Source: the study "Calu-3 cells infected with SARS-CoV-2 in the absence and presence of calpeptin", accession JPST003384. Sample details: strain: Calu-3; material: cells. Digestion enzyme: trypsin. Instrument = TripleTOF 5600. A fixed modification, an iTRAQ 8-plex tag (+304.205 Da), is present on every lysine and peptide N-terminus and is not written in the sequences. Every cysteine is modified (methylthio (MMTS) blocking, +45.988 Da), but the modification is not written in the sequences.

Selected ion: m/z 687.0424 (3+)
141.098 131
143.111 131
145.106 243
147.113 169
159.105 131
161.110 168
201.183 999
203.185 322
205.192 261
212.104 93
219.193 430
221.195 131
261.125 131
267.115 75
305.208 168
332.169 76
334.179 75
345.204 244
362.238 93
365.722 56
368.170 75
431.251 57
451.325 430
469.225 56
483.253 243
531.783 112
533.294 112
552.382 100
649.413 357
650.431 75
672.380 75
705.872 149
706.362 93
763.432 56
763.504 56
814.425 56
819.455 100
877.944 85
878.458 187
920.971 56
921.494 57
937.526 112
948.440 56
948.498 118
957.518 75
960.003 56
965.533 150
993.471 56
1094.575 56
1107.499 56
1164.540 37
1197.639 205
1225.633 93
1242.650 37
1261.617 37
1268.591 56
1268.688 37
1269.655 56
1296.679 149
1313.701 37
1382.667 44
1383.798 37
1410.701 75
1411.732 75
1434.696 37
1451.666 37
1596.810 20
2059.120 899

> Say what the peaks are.
451.325 -> y1, 649.413 -> y3, 362.238 -> b1, 533.294 -> b3, 345.204 -> b4 2+, 483.253 -> b6 2+, 531.783 -> b7 2+, 1225.633 -> b8, 1296.679 -> b9, 1410.701 -> b10, 672.380 -> b4-NH3, 819.455 -> b5-NH3, 948.498 -> b6-NH3, 2059.120 -> precursor

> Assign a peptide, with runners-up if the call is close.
{"GGNRFEPYANPTK": 0.99}

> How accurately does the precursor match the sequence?
With a calculated m/z of 687.0442, the error comes to -2.6 ppm.

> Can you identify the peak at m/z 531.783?
The peak at m/z 531.783 belongs to b7 2+, i.e. the first 7 residues (GGNRFEP), charge 2+.